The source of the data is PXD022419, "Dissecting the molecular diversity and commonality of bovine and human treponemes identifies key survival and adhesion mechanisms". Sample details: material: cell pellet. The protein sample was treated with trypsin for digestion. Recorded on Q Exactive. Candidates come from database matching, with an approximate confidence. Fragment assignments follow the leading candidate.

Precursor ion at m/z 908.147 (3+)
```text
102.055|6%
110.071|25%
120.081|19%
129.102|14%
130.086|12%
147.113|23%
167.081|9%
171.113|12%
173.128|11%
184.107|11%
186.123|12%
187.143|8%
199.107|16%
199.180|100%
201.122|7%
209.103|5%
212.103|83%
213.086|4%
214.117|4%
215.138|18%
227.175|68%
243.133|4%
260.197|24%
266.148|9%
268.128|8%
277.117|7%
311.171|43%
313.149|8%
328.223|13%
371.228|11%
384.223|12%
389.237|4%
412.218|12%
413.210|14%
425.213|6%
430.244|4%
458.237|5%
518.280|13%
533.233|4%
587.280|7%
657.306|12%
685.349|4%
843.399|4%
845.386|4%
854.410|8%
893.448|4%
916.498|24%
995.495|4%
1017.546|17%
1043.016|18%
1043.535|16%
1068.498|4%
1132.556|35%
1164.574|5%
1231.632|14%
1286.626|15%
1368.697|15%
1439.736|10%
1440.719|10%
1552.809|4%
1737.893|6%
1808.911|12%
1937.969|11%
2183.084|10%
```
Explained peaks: a2 199.180, internal PN 212.103, b2 227.175, internal PNV 311.171, y10 1132.556, imm H 110.071, y2 260.197, y8 916.498, y1 147.113, imm F 120.081, y19^2 1043.016, internal IT 215.138, y9 1017.546, internal TP 199.107, y12 1368.697, y11 1231.632, y1-H2O 129.102, b3 328.223, y4 518.280, internal TPNV 412.218, internal PSTLEE 657.306, internal TP-CO 171.113, internal NV-CO 186.123, y1-NH3 130.086, y17 1808.911, y18 1937.969, y3-H2O 371.228, internal PN-CO 184.107, y13 1439.736, internal TPN 313.149, internal IT-CO 187.143, internal PNVFE 587.280, internal FE 277.117, imm E 102.055, y16 1737.893, internal AH 209.103, internal PNVF 458.237, internal LE 243.133, y14 1552.809, internal NV 214.117, y3 389.237
ID: IITPNVFEAGQIAHVDTPSTLEEIK
Confidence in the match: 99%
Also possible: -
PTMs: none; Formula: C122H196N30O40; Intensity explained: 81%; Cleavages seen: 17 of 24; Source protein: pyridoxal kinase (HMPREF9195_00543, A0AA87THB8); Residues the ladder does not order: P4-V6, G10-Q11, P18-L21